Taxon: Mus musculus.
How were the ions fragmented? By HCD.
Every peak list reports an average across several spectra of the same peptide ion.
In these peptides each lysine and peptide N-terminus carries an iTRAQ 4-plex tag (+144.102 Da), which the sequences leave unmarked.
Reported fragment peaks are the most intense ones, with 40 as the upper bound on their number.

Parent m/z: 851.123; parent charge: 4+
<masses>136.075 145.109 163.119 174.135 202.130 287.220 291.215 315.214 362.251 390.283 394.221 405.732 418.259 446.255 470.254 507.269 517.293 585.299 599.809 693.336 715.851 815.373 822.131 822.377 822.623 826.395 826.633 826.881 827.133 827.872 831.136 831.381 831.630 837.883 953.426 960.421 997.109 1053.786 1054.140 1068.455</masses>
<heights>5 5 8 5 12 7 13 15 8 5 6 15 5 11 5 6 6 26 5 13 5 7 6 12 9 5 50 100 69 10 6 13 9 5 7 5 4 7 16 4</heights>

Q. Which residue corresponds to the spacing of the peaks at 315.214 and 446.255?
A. A gap of 131.041 fits methionine (M), residue mass 131.040.

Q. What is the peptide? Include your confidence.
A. {"GLMAGGRPEGQYS(+79.97)EDEDTDTEEYREAK": "98%"}

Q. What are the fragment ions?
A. [(826.881, "p-H3PO4^4 isotope"), (827.133, "p-H3PO4^4 2nd isotope"), (826.633, "p-H3PO4^4"), (585.299, "y8^2"), (315.214, "b2"), (405.732, "y5^2"), (291.215, "y1"), (693.336, "y10^2"), (202.130, "b1"), (446.255, "b3"), (362.251, "y2"), (815.373, "y12^2"), (287.220, "a2"), (517.293, "b4"), (394.221, "b7^2"), (507.269, "b9^2"), (174.135, "a1"), (599.809, "b11^2"), (145.109, "whole tag"), (470.254, "y6^2"), (136.075, "imm Y"), (837.883, "b15-H3PO4^2"), (418.259, "a3"), (715.851, "b13-H3PO4^2")]

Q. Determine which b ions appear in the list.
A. b1, b2, b3, b4, b7, b9 and b11.

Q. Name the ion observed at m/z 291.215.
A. At m/z 291.215: y1, corresponding to the last residue (K), charge 1+.

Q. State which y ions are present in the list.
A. y1, y2, y5, y6, y8, y10 and y12.